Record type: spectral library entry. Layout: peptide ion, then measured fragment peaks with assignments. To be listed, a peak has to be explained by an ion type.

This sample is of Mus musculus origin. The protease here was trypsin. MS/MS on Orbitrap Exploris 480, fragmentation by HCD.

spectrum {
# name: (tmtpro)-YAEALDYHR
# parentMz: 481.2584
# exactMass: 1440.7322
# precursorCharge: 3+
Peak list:
136.08 ... 215 <immonium Y>;
156.59 ... 43 <y2++>;
157.11 ... 23 <y1-H2O+>;
157.13 ... 101 <int. AL-CO>;
158.09 ... 85 <y1-NH3+>;
173.09 ... 53 <int. AE-CO>;
175.12 ... 602 <y1+>;
183.08 ... 14 <int. AE-H2O>;
185.13 ... 27 <int. AL>;
201.09 ... 88 <int. AE>;
201.12 ... 39 <int. LD-CO>;
229.12 ... 54 <int. LD>;
229.61 ... 13 <y3-NH3++>;
238.13 ... 90 <y3++>;
273.14 ... 30 <int. YH-CO>;
294.17 ... 10 <y2-H2O+>;
295.15 ... 132 <y2-NH3+>;
295.64 ... 40 <y4++>;
300.16 ... 27 <int. ALD>;
301.13 ... 95 <int. YH>;
305.22 ... 138 <cleaved tag>;
312.18 ... 220 <y2+>;
352.18 ... 35 <y5++>;
416.16 ... 59 <int. DYH>;
440.29 ... 220 <a1+>;
458.22 ... 72 <y3-NH3+>;
468.28 ... 791 <b1+>;
475.24 ... 724 <y3+>;
511.32 ... 68 <a2+>;
539.32 ... 811 <b2+>;
572.26 ... 26 <y4-H2O+>;
573.25 ... 90 <y4-NH3+>;
590.27 ... 783 <y4+>;
640.37 ... 171 <a3+>;
668.36 ... 999 <b3+>;
685.35 ... 17 <y5-H2O+>;
686.33 ... 21 <y5-NH3+>;
703.36 ... 331 <y5+>;
711.40 ... 83 <a4+>;
721.39 ... 23 <b4-H2O+>;
739.40 ... 380 <b4+>;
756.38 ... 17 <y6-H2O+>;
757.37 ... 24 <y6-NH3+>;
774.39 ... 253 <y6+>;
885.43 ... 26 <y7-H2O+>;
903.44 ... 58 <y7+>;
967.51 ... 33 <b6+>;
974.47 ... 34 <y8+>
}
Confidence: very likely

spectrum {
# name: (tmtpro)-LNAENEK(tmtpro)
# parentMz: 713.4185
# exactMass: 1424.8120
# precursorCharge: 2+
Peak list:
305.22 ... 890 <cleaved tag>;
390.31 ... 316 <a1+>;
418.30 ... 795 <b1+>;
451.32 ... 999 <y1+>;
532.34 ... 605 <b2+>;
575.39 ... 132 <a3+>;
580.37 ... 267 <y2+>;
603.38 ... 329 <b3+>;
694.41 ... 559 <y3+>;
704.91 ... 116 <p-NH3++>;
732.43 ... 493 <b4+>;
806.43 ... 99 <y4-NH3+>;
823.45 ... 180 <y4+>;
846.47 ... 288 <b5+>;
894.49 ... 221 <y5+>;
975.52 ... 412 <b6+>;
1008.53 ... 353 <y6+>
}
Confidence: near certain